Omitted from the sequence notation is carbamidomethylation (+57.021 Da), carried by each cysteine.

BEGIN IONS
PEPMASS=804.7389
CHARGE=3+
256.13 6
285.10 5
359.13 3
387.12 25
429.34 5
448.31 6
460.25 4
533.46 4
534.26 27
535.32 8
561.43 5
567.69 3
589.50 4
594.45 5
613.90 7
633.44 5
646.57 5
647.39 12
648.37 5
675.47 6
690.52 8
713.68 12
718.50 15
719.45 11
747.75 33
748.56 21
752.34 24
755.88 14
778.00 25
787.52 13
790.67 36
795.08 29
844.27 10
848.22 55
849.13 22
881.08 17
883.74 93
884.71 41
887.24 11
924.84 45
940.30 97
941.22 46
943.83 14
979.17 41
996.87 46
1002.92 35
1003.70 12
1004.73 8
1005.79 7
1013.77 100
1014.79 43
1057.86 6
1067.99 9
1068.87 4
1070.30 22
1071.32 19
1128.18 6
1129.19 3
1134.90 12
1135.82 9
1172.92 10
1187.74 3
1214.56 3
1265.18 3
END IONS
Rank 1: [+43.0058]-TELFIAAEGIHTGQFVYCGKK (probable)
Molecular formula: C109H166N28O32S
Bonds covered: 8 of 20
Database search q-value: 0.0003
Observed mass: 2411.195 Da
Order taken from the database: A7-E8, G9-H11, T12-K21
Matched peaks: 256.13 -> b2-H2O, 359.13 -> a3, 387.12 -> b3, 534.26 -> b4, 535.32 -> b4 13C, 589.50 -> y16+++, 594.45 -> y10++, 647.39 -> b5, 648.37 -> b5 13C, 718.50 -> b6, 747.75 -> y13++, 848.22 -> y15++, 883.74 -> y16++, 940.30 -> y17++, 1013.77 -> y18++, 1070.30 -> y19++, 1134.90 -> y20++, 1187.74 -> y10

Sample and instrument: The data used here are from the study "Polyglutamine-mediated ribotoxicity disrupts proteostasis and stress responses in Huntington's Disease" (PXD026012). Species listed for the study: Homo sapiens and Mus musculus. Protease for the digest: trypsin. The fragment scans are low resolution (about ±0.5 m/z).